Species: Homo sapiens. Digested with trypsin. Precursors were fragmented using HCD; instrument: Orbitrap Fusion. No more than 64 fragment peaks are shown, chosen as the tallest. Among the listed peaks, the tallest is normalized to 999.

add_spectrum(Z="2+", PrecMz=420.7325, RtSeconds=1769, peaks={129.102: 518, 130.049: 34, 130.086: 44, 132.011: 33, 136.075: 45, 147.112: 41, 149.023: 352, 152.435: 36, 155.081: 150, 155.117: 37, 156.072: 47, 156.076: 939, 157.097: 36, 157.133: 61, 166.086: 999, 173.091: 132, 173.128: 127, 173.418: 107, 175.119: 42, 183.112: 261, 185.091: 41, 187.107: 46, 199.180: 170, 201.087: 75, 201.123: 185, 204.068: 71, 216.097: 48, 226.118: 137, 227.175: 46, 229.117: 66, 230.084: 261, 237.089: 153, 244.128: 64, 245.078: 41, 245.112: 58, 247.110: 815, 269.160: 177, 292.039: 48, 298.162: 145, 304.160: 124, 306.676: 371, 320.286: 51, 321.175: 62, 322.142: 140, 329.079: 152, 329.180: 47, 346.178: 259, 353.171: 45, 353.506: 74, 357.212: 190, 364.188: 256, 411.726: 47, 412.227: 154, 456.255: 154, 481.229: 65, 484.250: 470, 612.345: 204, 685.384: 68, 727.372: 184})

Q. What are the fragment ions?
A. y1 at 156.076, a2 at 201.123, b2 at 229.117, y2 at 269.160, y5-NH3²⁺ at 298.162, y5²⁺ at 306.676, SQI internal at 329.180, b3 at 357.212, y6²⁺ at 364.188, precursor-H2O²⁺ at 411.726, y4 at 484.250, y5 at 612.345, b6 at 685.384, y6 at 727.372

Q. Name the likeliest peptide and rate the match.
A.
* LDKSQIH (confidence 90%)

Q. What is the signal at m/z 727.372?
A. Peak at m/z 727.372, assigned y6: the last 6 residues (DKSQIH), charge 1+.